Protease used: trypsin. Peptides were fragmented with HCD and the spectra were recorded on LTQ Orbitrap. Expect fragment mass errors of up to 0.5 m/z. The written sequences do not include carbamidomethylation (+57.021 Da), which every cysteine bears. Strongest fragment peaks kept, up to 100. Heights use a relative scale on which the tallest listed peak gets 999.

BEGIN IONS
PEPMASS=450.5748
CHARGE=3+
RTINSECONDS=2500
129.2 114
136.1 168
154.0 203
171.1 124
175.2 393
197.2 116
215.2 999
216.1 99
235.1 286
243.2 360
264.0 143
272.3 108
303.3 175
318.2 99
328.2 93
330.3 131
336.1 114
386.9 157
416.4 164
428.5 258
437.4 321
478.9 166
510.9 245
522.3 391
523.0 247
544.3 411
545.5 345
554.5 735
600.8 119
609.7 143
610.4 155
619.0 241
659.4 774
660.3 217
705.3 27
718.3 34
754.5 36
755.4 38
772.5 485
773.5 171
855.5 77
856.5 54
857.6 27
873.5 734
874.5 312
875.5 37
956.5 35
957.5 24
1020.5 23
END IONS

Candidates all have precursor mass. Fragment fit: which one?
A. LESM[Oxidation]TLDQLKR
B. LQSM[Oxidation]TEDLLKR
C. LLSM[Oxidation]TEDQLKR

A, peptide LESM[Oxidation]TLDQLKR.

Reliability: secure
Peak assignments: 175.2: y1, 215.2: a2, 243.2: b2, 303.3: y2, 330.3: y5++ or b3, 386.9: y6++, 416.4: y3, 428.5: y7-H2O++, 437.4: y7++, 510.9: y8++, 544.3: y4, 554.5: y9++, 619.0: y10++, 659.4: y5, 660.3: y5 isotope, 754.5: y6-H2O, 755.4: y6-NH3, 772.5: y6, 773.5: y6 isotope, 855.5: y7-H2O, 873.5: y7, 874.5: y7 isotope, 1020.5: y8